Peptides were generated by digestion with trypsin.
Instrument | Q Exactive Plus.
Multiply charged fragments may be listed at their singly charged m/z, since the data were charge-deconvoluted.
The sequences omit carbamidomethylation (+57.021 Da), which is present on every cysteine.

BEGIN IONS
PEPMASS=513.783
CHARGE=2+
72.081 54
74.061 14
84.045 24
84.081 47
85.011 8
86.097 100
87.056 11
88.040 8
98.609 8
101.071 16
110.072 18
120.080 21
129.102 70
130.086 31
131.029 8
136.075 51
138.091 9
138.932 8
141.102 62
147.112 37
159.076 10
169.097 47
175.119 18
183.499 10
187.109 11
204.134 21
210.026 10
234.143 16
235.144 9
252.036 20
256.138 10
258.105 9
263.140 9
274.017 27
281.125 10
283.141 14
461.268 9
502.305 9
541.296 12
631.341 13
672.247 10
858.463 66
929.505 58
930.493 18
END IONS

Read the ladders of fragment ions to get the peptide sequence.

A neutral mass of 1025.551 Da follows from the precursor at m/z 513.783 with charge 2+.

y series read C-terminus first; origin at water plus a proton (19.018):
y1 147.112: +128.094 = K
y(n) 502.305: +355.193 = a gap of unknown composition
y(n) 631.341: +129.036 = E
y(n) 858.463: +227.122 = a gap consistent with A + R, or L/I + N, or Q + V
y(n) 929.505: +71.042 = A
Going from the last y ion to the whole peptide (MH+): 97.05 = P

Reading the b ions from the N-terminus, with a proton (1.007) as the start:
b2 169.097: +168.090 = a gap consistent with A + P
b(n) 283.141: +114.044 = a gap consistent with N, or G + G

From b 283.141, y 631.341 and the neutral mass: 113.08 = L/I

These steps get as far as PA<gap 114.044>LE<gap 355.193>K, leaving the gaps open. Each L may be isoleucine.

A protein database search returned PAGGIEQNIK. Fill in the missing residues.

Gap 114.044 -> GG (114.043)
Gap 355.193 -> QNI (355.186)
Peptide mass: 1025.551 Da (calculated).

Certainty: 99%
Peak annotations:
mz,ion
84.045,imm(E-H2O)
84.081,imm(K-NH3)
86.097,imm(L/I)
87.056,imm(N)
101.071,imm(Q)
129.102,y1-H2O
130.086,y1-NH3
141.102,a2
147.112,y1
169.097,b2
283.141,b4
502.305,y4
631.341,y5
858.463,y8
929.505,y9